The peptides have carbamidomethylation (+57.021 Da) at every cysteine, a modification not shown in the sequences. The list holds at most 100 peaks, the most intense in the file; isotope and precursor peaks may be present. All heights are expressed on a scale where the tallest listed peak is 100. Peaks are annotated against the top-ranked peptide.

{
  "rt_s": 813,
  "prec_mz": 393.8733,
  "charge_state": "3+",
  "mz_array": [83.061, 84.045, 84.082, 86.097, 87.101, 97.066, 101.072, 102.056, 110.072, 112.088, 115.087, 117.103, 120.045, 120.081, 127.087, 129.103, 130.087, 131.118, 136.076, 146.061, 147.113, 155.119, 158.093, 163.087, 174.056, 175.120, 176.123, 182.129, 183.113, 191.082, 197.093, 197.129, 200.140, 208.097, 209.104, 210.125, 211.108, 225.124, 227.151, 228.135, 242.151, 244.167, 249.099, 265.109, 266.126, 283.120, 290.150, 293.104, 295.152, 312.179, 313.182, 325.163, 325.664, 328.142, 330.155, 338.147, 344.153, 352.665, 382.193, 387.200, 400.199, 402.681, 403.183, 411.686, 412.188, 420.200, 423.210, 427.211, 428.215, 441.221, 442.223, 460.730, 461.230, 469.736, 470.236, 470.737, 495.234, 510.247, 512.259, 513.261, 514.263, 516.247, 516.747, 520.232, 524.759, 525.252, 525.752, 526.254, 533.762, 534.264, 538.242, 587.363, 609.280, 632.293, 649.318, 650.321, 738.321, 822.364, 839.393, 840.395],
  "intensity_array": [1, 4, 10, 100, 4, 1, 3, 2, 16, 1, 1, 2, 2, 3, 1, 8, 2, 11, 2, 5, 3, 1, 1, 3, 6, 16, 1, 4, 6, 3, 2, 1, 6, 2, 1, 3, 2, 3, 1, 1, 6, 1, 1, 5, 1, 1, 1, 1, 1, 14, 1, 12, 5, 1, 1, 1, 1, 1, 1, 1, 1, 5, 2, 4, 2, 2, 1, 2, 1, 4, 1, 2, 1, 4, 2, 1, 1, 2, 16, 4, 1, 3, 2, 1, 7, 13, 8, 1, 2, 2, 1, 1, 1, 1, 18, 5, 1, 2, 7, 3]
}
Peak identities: {"86.097": "imm. L/I", "649.318": "y5", "512.259": "y4", "110.072": "imm. H", "175.120": "y1", "312.179": "y2", "525.252": "y8-NH3++", "325.163": "y5++", "525.752": "y8-NH3++ M+1", "524.759": "y8-H2O++", "839.393": "y6", "200.140": "int(QV-CO)", "242.151": "b2", "650.321": "y5 M+1", "325.664": "y5++ M+1", "87.101": "imm. L/I M+1", "441.221": "y3", "513.261": "y4 M+1", "469.736": "y7++", "84.045": "imm. E-H2O", "411.686": "y6-NH3++", "101.072": "imm. Q", "225.124": "b2-NH3", "840.395": "y6 M+1", "533.762": "y8++", "460.730": "y7-H2O++", "470.236": "y7++ M+1", "427.211": "int(VW[+3.9949]H)", "102.056": "imm. E", "420.200": "y6++", "412.188": "y6-NH3++ M+1", "822.364": "y6-NH3", "534.264": "y8++ M+1", "290.150": "int(VW[+3.9949])", "495.234": "y4-NH3", "313.182": "y2 M+1", "228.135": "int(QV)", "112.088": "imm. R-NH3", "158.093": "y1-NH3", "338.147": "int(HAE)", "461.230": "y7-H2O++ M+1", "470.737": "y7++ M+2", "632.293": "y5-NH3", "526.254": "y8-NH3++ M+2", "295.152": "y2-NH3", "442.223": "y3 M+1", "328.142": "int(W[+3.9949]H)", "209.104": "int(HA)", "428.215": "int(VW[+3.9949]H) M+1", "176.123": "y1 M+1", "423.210": "y3-H2O", "514.263": "y4 M+2"}
Candidates, best first:
1. IQVW[+3.9949]HAEHR (prob. 90%)
Mods: oxidation to kynurenine on W4; Formula: C52H78N18O14; Monoisotopic mass: 1178.5945 Da; Precursor mass error: +3.0 ppm; Backbone bonds with an ion: 8 of 8; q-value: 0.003; Protein's organism: Homo sapiens; Measured neutral mass: 1178.598 Da

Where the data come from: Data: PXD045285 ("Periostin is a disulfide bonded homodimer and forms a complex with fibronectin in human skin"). The sample was obtained from Homo sapiens. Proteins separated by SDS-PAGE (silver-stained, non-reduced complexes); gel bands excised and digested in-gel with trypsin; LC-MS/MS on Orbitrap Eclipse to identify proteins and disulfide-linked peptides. The digestion used trypsin. Which instrument and fragmentation? Orbitrap Eclipse and HCD.